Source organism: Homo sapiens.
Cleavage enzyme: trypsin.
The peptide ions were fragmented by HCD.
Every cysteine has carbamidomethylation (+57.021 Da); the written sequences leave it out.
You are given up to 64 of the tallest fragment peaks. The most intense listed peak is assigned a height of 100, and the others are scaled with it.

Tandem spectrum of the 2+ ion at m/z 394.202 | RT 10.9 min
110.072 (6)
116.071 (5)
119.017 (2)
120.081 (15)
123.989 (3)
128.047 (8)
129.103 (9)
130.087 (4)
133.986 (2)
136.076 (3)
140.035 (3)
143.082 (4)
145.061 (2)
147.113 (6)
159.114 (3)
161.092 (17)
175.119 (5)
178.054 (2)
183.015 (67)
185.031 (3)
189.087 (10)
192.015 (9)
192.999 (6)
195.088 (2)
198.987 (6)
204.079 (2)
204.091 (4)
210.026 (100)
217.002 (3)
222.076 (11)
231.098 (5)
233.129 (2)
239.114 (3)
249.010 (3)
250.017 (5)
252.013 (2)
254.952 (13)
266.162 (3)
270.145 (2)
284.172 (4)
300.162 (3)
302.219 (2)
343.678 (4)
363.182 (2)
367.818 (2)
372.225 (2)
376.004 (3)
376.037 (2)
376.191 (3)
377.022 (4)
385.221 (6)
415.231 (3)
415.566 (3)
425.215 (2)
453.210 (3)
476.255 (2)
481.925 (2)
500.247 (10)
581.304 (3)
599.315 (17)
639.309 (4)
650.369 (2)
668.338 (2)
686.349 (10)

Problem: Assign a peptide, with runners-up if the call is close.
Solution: TSVDTHK
Match probability: 99%

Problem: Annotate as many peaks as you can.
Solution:
- y5, 599.315
- a2, 161.092
- y6, 686.349
- b2, 189.087
- y4, 500.247
- y1-H2O, 129.103
- y3, 385.221
- imm(H), 110.072
- y1, 147.113
- y2, 284.172
- y6(2+), 343.678
- y1-NH3, 130.087
- y5(2+), 300.162
- y5-H2O, 581.304
- y2-H2O, 266.162
- internal-VDTH, 453.210
- y6-H2O, 668.338
- b3-H2O, 270.145